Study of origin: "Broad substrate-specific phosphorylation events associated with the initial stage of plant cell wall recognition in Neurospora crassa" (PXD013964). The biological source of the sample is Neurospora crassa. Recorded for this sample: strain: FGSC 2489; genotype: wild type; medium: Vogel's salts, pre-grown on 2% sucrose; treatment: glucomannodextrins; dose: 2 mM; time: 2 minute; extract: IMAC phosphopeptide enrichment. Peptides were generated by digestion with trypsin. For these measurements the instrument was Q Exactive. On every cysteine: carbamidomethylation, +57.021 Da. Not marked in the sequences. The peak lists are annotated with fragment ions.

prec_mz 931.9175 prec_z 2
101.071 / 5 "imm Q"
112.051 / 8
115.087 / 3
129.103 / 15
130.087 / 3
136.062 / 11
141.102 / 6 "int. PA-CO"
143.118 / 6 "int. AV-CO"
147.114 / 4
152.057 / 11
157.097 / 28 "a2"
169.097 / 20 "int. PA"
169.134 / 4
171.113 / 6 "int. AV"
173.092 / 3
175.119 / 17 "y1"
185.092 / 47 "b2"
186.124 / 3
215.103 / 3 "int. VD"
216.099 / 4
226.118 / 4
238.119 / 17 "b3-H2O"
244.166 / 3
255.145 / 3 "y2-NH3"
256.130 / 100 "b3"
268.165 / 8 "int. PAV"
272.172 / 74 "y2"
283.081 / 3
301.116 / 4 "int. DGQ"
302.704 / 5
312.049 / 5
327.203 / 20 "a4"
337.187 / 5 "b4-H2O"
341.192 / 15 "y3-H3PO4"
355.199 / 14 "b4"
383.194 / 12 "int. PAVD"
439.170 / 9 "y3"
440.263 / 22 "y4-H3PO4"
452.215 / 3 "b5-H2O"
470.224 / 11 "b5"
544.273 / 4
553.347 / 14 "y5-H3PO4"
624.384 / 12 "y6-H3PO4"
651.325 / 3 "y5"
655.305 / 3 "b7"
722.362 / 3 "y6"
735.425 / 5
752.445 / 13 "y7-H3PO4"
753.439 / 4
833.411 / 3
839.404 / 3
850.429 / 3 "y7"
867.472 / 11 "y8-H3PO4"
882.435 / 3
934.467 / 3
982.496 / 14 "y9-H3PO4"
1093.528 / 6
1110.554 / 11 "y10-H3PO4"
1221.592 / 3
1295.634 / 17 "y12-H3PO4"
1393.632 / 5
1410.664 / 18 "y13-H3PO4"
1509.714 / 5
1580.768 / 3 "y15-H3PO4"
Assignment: SPAVDGQQDDQALVS[+79.9663]PR (99%)
PTMs: phosphorylation on S15; Molecular formula: C73H120N23O32P; Explained intensity: 81%; Bond coverage: 11 of 16; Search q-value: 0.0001; Organism: Neurospora crassa; Precursor neutral mass: 1861.820 Da